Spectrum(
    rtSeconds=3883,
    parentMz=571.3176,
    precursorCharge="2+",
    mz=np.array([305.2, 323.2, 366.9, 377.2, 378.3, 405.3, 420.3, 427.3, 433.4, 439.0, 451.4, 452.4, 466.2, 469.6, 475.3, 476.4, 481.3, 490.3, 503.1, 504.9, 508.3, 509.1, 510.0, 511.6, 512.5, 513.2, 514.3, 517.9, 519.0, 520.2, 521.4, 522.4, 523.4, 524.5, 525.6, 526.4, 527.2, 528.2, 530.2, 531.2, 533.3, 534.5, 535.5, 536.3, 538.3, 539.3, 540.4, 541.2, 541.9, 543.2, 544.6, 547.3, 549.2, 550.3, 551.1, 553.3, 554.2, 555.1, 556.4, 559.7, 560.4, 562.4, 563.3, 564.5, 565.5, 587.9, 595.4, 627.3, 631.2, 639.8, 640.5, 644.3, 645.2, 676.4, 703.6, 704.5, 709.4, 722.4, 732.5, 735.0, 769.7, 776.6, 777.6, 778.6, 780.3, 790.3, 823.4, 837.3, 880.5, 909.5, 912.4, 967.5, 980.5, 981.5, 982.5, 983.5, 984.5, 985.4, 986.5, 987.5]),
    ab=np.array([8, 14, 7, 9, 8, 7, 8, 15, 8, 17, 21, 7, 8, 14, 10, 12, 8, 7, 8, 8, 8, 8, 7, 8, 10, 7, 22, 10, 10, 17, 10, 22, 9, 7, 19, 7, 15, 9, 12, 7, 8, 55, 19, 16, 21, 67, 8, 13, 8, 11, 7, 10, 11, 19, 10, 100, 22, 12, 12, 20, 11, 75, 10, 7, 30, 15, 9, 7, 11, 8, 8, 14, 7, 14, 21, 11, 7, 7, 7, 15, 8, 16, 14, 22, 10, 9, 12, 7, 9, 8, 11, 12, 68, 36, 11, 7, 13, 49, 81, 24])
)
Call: (tmtpro)-GLSGGFGSR
How sure: highly likely
Runners-up: nothing close
Modifications: a TMTpro tag on the N-terminus
Molecular formula: C43[13C]7H81N13[15N]2O15
Theoretical neutral mass: 1140.6212 Da
Matched intensity: 8%
Backbone bonds with an ion: 6 of 8
Protein match: Keratin, type II cytoskeletal 71 (KRT71, Q3SY84)
Location: 38-46
Species: Homo sapiens
Neutral mass: 1140.621 Da
Stretches of unproven order: S3-G5
Marked peaks: 534.5 a_3, 676.4 b_5, 823.4 b_6, 967.5 b_8, 475.3 b_2, 780.3 y_8, 880.5 b_7, 466.2 y_4

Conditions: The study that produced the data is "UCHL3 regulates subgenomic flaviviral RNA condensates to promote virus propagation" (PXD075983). The sample derives from Homo sapiens. Sample conditions: strain: HEK293; material: streptavidin pulldown of cell lysate; extract: biotinylated proteins (BASU proximity labelling, streptavidin enrichment); mixed conditions: ZIKV sfRNA-BoxB or control RNA motif, Zika virus or mock infection. Protease for the digest: trypsin. These are CID spectra acquired on Q Exactive HF. The fragment scans are low resolution (about ±0.5 m/z).